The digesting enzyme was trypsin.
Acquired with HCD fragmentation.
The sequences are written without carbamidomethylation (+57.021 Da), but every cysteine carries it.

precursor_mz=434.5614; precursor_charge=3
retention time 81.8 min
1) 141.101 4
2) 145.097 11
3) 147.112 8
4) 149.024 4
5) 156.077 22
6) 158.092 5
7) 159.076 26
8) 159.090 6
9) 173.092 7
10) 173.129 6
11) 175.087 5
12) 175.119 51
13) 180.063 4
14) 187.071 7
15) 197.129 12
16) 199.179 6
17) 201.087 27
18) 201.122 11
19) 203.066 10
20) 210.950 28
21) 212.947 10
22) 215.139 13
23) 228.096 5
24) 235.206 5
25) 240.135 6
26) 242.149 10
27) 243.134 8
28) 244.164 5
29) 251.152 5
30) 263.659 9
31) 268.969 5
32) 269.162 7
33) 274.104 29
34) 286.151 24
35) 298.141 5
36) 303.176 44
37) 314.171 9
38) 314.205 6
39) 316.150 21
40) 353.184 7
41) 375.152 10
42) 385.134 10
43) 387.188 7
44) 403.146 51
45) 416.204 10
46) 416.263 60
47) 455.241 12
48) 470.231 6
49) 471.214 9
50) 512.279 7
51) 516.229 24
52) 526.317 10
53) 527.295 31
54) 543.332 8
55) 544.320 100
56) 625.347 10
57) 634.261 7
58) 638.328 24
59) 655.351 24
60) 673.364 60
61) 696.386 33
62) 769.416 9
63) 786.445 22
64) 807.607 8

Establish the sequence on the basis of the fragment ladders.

With m/z 434.5614 and charge 3+, the precursor has a neutral mass of 1300.662 Da.

y series | from C-terminus | start H2O + H+ (19.018):
y1 175.119: +156.101 = R
y2 303.176: +128.057 = Q
y3 416.263: +113.087 = L/I
y4 544.320: +128.057 = Q
y5 673.364: +129.044 = E
y6 786.445: +113.081 = L/I
How far from the last y ion to MH+? 515.22 = residues not identified by this step

b series, N-terminal end first, starting from the mass of a proton (1.007):
b2 201.122: +200.115 = possibly L/I + S, or T + V (order not shown)
b3 316.150: +115.028 = D
b4 387.188: +71.038 = A
b5 516.229: +129.041 = E

Combined: [gap 200.115]DAELEQLQR. These steps give only the mass of each gap. L is written for L/I.

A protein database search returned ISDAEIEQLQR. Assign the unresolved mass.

IS accounts for the 200.115 gap (calc. 200.116).
Total: 1300.662 Da calculated, 1300.662 Da from the precursor.

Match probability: 99%
Peak assignments:
y4: 544.320
y3: 416.263
y5: 673.364
y1: 175.119
internal SDAE: 403.146
y2: 303.176
y4-NH3: 527.295
internal SDA: 274.104
internal AE: 201.087
internal DA-CO: 159.076
y2-NH3: 286.151
y5-H2O: 655.351
b5: 516.229
y6: 786.445
b3: 316.150
internal EI-CO: 215.139
b2: 201.122
internal QL: 242.149
internal SD: 203.066
internal AEI: 314.171
y6-NH3: 769.416
internal EI: 243.134
b4: 387.188
internal AE-CO: 173.092
internal DA: 187.071
a2: 173.129
b3-H2O: 298.141
y1-NH3: 158.092